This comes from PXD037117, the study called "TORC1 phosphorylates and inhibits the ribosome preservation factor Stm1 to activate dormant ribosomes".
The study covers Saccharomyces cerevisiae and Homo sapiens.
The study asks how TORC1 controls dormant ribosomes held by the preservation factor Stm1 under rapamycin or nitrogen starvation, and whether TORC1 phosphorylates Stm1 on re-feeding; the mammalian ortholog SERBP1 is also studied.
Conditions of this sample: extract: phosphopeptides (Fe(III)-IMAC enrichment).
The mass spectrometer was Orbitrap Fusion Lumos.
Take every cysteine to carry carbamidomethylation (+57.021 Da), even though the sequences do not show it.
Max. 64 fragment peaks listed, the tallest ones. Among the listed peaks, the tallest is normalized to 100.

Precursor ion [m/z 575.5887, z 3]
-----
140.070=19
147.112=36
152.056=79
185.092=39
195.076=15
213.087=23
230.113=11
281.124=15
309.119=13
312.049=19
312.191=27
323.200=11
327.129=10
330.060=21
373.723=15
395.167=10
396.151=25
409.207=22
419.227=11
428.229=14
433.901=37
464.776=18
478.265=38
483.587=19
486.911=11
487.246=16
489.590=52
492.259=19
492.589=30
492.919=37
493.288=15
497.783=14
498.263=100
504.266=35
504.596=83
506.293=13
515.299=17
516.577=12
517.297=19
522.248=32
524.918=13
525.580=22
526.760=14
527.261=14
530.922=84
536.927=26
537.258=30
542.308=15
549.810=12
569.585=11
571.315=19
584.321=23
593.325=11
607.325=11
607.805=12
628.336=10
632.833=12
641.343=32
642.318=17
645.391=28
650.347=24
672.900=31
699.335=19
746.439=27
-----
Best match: QTNS(ph)STS(ph)LTKEQIK [moderate, 65%] or QTNSS(ph)TS(ph)LTKEQIK [very weak, 20%] or QTNS(ph)ST(ph)SLTKEQIK [very weak, 5%]
Measured neutral mass: 1723.744 Da
Assignments (best match):
- 147.112: y(1) +K
- 517.297: y(4) +EQI
- 645.391: y(5) +K
- 323.200: y(5)^2
- 746.439: y(6) +T
- 373.723: y(6)^2
- 607.805: y(10)^2
- 230.113: b(2) +QT
- 464.776: y(8)-H3PO4^2
- 515.299: y(9)-H3PO4^2
- 642.318: y(11)-H3PO4^2
- 699.335: y(12)-H3PO4^2
- 213.087: b(2)-NH3
- 327.129: b(3)-NH3
- 569.585: precursor-H2O^3